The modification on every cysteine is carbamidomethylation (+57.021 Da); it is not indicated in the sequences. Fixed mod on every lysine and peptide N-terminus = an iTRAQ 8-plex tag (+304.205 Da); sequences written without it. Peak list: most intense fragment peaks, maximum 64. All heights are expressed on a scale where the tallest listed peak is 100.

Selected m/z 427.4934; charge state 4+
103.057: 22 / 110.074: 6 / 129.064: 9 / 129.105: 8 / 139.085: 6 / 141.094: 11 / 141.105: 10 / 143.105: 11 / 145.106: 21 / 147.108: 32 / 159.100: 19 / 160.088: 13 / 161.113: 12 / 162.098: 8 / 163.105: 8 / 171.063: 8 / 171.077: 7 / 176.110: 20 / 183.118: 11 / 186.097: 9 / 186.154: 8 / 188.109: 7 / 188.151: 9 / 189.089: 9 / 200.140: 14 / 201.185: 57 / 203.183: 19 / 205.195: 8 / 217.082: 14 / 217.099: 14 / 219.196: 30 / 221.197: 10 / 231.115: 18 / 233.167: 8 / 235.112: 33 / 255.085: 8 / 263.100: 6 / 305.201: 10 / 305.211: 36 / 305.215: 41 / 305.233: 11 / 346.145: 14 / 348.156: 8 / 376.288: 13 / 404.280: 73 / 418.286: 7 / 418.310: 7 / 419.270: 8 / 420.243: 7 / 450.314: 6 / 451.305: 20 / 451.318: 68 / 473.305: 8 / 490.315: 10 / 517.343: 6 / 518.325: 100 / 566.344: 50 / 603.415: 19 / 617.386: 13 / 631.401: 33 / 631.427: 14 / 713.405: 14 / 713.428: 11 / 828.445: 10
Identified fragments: 305.211 = whole tag | 376.288 = a1 | 404.280 = b1 | 451.318 = y1 | 518.325 = b2 | 566.344 = y2 | 603.415 = a3 | 631.401 = b3 | 713.405 = y3 | 828.445 = y4
Possible sequences:
- VNLFTDFDK: confident
Modifications: only the fixed ones | Chemical formula: C65[13C]14H123N17[15N]2O22 | Precursor mass error: -3.2 ppm | Matched intensity: 37% | Cleavages seen: 7 of 8 | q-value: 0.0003 | Protein: Eukaryotic translation initiation factor 3 subunit B (Eif3b, Q8JZQ9) | Taxon: Mus musculus | Observed mass: 1705.944 Da | Stretches of unproven order: F4-T5

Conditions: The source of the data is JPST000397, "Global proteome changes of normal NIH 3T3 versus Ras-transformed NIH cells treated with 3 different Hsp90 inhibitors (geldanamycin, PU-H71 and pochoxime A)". Sampled organism(s): Mus musculus. Digest: trypsin. Which instrument? TripleTOF 5600.